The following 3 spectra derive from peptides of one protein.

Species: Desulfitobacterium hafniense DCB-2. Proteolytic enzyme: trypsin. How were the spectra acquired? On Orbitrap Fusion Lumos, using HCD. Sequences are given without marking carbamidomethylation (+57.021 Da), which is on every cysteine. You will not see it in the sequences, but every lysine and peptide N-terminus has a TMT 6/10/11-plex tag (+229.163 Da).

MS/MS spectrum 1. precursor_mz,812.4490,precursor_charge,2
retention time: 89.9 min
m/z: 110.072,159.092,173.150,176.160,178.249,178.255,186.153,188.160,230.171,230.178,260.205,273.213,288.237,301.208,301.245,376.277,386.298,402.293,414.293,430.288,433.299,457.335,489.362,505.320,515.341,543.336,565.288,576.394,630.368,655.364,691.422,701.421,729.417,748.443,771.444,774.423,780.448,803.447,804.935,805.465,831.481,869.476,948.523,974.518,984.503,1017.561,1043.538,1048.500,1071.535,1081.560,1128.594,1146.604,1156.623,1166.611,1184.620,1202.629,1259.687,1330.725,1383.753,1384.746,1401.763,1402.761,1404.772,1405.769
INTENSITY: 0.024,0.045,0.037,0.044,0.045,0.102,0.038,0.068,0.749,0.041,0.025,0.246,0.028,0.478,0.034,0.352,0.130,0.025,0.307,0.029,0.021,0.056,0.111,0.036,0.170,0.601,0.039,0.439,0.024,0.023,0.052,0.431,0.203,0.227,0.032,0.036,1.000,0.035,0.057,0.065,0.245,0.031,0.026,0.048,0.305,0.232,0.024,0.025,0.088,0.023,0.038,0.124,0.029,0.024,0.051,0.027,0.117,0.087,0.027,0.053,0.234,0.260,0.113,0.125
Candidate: ALEWM(+15.99)GDSLK
Conf.: 0.99
Peaks accounted for: imm(W) = 159.092; tag ion = 230.171; a1 = 273.213; b1 = 301.208; y1 = 376.277; a2 = 386.298; b2 = 414.293; y2 = 489.362; a3 = 515.341; b3 = 543.336; y3 = 576.394; y4 = 691.422; a4 = 701.421; b4 = 729.417; y5 = 748.443; prec-CH4SO++ = 780.448; prec-H2O++ = 803.447; y6-CH4SO = 831.481; b6-CH4SO = 869.476; b7-CH4SO = 984.503; y7-CH4SO = 1017.561; b7 = 1048.500; b8-CH4SO = 1071.535; y7 = 1081.560; y8-CH4SO = 1146.604; b9-CH4SO = 1184.620; y9-CH4SO = 1259.687

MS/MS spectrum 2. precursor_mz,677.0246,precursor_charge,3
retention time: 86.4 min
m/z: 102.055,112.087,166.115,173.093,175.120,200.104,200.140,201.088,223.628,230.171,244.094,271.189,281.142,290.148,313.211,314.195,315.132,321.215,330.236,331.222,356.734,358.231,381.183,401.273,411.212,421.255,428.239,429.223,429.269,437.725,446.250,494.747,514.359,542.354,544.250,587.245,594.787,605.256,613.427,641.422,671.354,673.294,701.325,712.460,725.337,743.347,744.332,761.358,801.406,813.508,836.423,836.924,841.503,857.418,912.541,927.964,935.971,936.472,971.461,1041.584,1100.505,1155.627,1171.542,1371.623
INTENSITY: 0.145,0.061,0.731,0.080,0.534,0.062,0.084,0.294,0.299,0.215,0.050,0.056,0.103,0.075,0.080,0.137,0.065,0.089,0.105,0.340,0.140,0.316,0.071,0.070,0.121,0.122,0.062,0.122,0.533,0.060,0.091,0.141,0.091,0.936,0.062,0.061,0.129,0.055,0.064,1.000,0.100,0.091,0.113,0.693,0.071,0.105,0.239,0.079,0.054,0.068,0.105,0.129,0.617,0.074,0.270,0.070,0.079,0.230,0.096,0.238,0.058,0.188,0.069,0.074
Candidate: QALVAEAENIAEDDRR
Conf.: 0.99
Peaks accounted for: imm(E) = 102.055; imm(R-NH3) = 112.087; y2++ = 166.115; internal AE-CO = 173.093; y1 = 175.120; internal AE = 201.088; y3++ = 223.628; tag ion = 230.171; internal EN = 244.094; y4++ = 281.142; y2-H2O = 313.211; y2-NH3 = 314.195; internal AEN = 315.132; a1 = 330.236; y2 = 331.222; b1 = 358.231; y6++ = 381.183; a2 = 401.273; y3-H2O = 428.239; y3-NH3 = 429.223; b2 = 429.269; y7++ = 437.725; y3 = 446.250; y8++ = 494.747; a3 = 514.359; b3 = 542.354; y4-NH3 = 544.250; y10++ = 594.787; a4 = 613.427; b4 = 641.422; prec-NH3+++ = 671.354; y5-NH3 = 673.294; b5 = 712.460; y6-H2O = 743.347; y6-NH3 = 744.332; y6 = 761.358; a6 = 813.508; y15++ = 836.423; y15++ M+1 = 836.924; b6 = 841.503; y7-NH3 = 857.418; b7 = 912.541; y8-NH3 = 971.461; b8 = 1041.584; y9-NH3 = 1100.505; b9 = 1155.627; y10-NH3 = 1171.542; y12-NH3 = 1371.623

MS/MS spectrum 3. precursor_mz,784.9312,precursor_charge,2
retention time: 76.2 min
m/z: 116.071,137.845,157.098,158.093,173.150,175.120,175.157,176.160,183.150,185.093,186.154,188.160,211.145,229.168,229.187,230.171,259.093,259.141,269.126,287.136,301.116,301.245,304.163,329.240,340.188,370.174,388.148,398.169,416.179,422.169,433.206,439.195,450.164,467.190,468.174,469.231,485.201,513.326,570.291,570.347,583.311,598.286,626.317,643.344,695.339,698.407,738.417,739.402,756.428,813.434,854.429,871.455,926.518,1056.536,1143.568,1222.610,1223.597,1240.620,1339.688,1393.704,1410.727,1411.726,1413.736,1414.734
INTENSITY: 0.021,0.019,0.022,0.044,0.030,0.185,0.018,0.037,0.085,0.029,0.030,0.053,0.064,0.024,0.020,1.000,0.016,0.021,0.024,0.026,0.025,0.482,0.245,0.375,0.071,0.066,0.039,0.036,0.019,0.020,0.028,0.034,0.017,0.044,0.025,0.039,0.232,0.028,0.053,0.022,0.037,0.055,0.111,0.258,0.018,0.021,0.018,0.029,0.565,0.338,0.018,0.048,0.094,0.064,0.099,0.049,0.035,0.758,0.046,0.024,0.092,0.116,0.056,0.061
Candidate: VPSGQDIPIEER
Conf.: 0.99
Peaks accounted for: internal PS-CO = 157.098; y1-NH3 = 158.093; y1 = 175.120; internal IP-CO = 183.150; internal PS = 185.093; internal IP = 211.145; tag ion = 230.171; internal EE = 259.093; y2-NH3 = 287.136; internal GQD = 301.116; a1 = 301.245; y2 = 304.163; b1 = 329.240; internal PIE = 340.188; internal PSGQ = 370.174; internal SGQD = 388.148; y3-NH3 = 416.179; y3 = 433.206; internal PIEE = 469.231; internal PSGQD = 485.201; b3 = 513.326; b4 = 570.347; internal PSGQDI = 598.286; y5-NH3 = 626.317; y5 = 643.344; b5 = 698.407; y6-H2O = 738.417; y6-NH3 = 739.402; y6 = 756.428; b6 = 813.434; y7-NH3 = 854.429; y7 = 871.455; b7 = 926.518; y9 = 1056.536; y10 = 1143.568; y11-H2O = 1222.610; y11-NH3 = 1223.597; y11 = 1240.620

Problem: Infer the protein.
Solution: Methylthioribose-1-phosphate isomerase (mtnA, B8FRM1).

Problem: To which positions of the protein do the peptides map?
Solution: ALEWMGDSLK (3-12), QALVAEAENIAEDDRR (117-132), VPSGQDIPIEER (276-287).

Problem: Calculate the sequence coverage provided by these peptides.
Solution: 38 of 345 residues, which is 11%.